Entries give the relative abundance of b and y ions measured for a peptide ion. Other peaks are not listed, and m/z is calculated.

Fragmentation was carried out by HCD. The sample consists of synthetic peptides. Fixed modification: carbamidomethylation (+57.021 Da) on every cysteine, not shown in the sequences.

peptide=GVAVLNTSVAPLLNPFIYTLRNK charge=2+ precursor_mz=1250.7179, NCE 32
- 1588.921=100 <y13>
- 1659.958=54 <y14>
- 228.134=43 <b3>
- 1151.657=33 <y9>
- 1265.700=32 <y10>
- 327.203=30 <b4>
- 794.452=24 <y6>
- 1759.026=20 <y15>
- 1846.058=16 <y16>
- 1947.106=12 <y17>
- 1378.784=11 <y11>
- 440.287=7 <b5>
- 742.409=7 <b8>
- 912.515=6 <b10>
- 631.389=6 <y5>

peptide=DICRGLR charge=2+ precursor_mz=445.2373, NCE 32
- 387.724=100 <y6^2>
- 175.119=25 <y1>
- 345.224=10 <y3>
- 715.356=7 <b6>
- 331.182=5 <y5^2>
- 229.118=5 <b2>
- 602.271=4 <b5>
- 545.250=3 <b4>
- 251.166=2 <y4^2>
- 288.203=1 <y2>
- 661.356=1 <y5>
- 389.149=1 <b3>
- 501.326=1 <y4>

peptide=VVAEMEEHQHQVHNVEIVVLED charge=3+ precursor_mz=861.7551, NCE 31
- 948.937=100 <b16^2>
- 1005.479=66 <b17^2>
- 1055.013=48 <b18^2>
- 884.415=26 <b15^2>
- 834.881=25 <b14^2>
- 1104.547=11 <b19^2>
- 263.087=10 <y2>
- 777.860=9 <b13^2>
- 199.144=9 <b2>
- 134.045=8 <y1>
- 1417.653=8 <b12>
- 376.171=6 <y3>
- 1318.584=4 <b11>
- 1053.467=4 <b9>
- 925.408=3 <b8>
- 1190.526=3 <b10>
- 270.181=2 <b3>
- 399.224=2 <b4>
- 709.330=2 <b12^2>
- 788.349=2 <b7>
- 659.307=1 <b6>
- 475.240=1 <y4>
- 659.796=1 <b11^2>
- 1554.712=1 <b13>

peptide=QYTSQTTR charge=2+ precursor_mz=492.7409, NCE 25
- 693.353=100 <y6>
- 592.305=70 <y5>
- 377.214=60 <y3>
- 505.273=50 <y4>
- 393.177=30 <b3>
- 347.180=27 <y6^2>
- 175.119=23 <y1>

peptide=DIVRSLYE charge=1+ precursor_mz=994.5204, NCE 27
- 879.493=100 <y7>
- 847.467=47 <b7>
- 484.288=30 <b4>
- 684.404=15 <b6>
- 571.320=9 <b5>
- 311.124=9 <y2>
- 229.118=8 <b2>

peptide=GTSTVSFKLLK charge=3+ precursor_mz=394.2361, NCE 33
- 735.476=100 <y6>
- 147.113=69 <y1>
- 373.281=38 <y3>
- 260.197=37 <y2>
- 159.076=34 <b2>
- 834.545=31 <y7>
- 501.376=27 <y4>
- 648.444=23 <y5>
- 368.242=18 <y6^2>
- 417.776=17 <y7^2>
- 468.300=7 <y8^2>
- 511.816=6 <y9^2>
- 324.726=4 <y5^2>
- 251.192=2 <y4^2>
- 935.592=2 <y8>
- 187.144=1 <y3^2>

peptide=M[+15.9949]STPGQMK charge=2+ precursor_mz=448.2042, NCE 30
- 560.286=100 <y5>
- 147.113=48 <y1>
- 463.233=17 <y4>
- 661.334=16 <y6>
- 278.153=16 <y2>
- 280.647=15 <y5^2>
- 235.075=13 <b2>

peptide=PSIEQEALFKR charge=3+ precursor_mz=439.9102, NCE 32
- 450.282=100 <y3>
- 563.366=79 <y4>
- 634.404=67 <y5>
- 175.119=56 <y1>
- 763.446=41 <y6>
- 185.092=33 <b2>
- 1020.547=32 <y8>
- 427.219=31 <b4>
- 891.505=29 <y7>
- 303.214=27 <y2>
- 555.277=23 <b5>
- 610.835=23 <y10^2>
- 510.777=18 <y8^2>
- 684.320=17 <b6>
- 298.176=16 <b3>
- 317.705=13 <y5^2>
- 282.187=13 <y4^2>
- 567.319=11 <y9^2>
- 225.645=8 <y3^2>
- 446.256=7 <y7^2>
- 755.357=6 <b7>
- 382.227=3 <y6^2>

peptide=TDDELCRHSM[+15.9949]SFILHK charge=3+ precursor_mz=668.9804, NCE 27
- 147.113=100 <y1>
- 861.385=55 <b14^2>
- 804.843=41 <b13^2>
- 748.301=26 <b12^2>
- 284.172=25 <y2>
- 217.082=19 <b2>
- 894.930=19 <y14^2>
- 772.895=14 <y12^2>
- 929.914=12 <b15^2>
- 716.353=12 <y11^2>
- 461.151=8 <b4>
- 514.217=7 <b8^2>
- 332.109=7 <b3>
- 631.250=7 <b10^2>
- 837.416=7 <y13^2>
- 557.733=6 <b9^2>
- 489.758=6 <y8^2>
- 397.256=6 <y3>
- 1027.426=5 <b8>
- 1721.762=5 <b14>

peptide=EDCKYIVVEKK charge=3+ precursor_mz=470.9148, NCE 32
- 503.319=100 <y4>
- 602.387=83 <y5>
- 275.208=61 <y2>
- 404.250=40 <y3>
- 696.266=27 <b5>
- 147.113=23 <y1>
- 301.697=14 <y5^2>
- 809.350=14 <b6>
- 252.163=12 <y4^2>
- 533.202=10 <b4>
- 715.471=10 <y6>
- 583.834=8 <y9^2>
- 641.347=8 <y10^2>
- 405.107=6 <b3>
- 878.535=5 <y7>
- 245.077=3 <b2>
- 503.818=3 <y8^2>
- 632.816=3 <b10^2>
- 908.418=2 <b7>
- 358.239=2 <y6^2>
- 138.108=1 <y2^2>